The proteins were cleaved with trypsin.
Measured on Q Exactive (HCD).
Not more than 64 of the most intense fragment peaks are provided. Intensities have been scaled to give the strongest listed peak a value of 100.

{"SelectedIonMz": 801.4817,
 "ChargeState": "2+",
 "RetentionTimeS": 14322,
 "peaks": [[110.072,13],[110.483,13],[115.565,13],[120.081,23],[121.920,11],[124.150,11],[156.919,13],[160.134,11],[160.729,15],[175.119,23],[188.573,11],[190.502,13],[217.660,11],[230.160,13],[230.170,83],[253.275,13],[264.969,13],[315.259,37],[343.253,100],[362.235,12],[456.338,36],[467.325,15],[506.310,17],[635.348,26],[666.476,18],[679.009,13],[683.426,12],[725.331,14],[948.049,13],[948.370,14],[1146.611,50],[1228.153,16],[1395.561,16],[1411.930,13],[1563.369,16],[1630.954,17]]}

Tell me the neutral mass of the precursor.
From (m/z − 1.00728) × 2 we get 1600.949 Da.

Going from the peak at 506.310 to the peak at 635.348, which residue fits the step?
The step is 129.038; glutamate (E) has residue mass 129.043 and matches it.

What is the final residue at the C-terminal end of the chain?
Arginine, symbol R.

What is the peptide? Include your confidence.
(tmt)-LLPLVSDEAFIR (almost certain)

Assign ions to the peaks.
120.08,imm(F)
175.12,y1
230.17,whole tag
315.26,a1
343.25,b1
456.34,b2
506.31,y4
635.35,y5
666.48,b4
1146.61,y10

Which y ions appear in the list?
y1, y4, y5 and y10.

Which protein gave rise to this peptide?
Alpha-1,4 glucan phosphorylase (PYGB, G1SIB9), residues 510 to 521.

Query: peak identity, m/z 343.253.
m/z 343.253 is labelled b1, which refers to the first residue (L), charge 1+.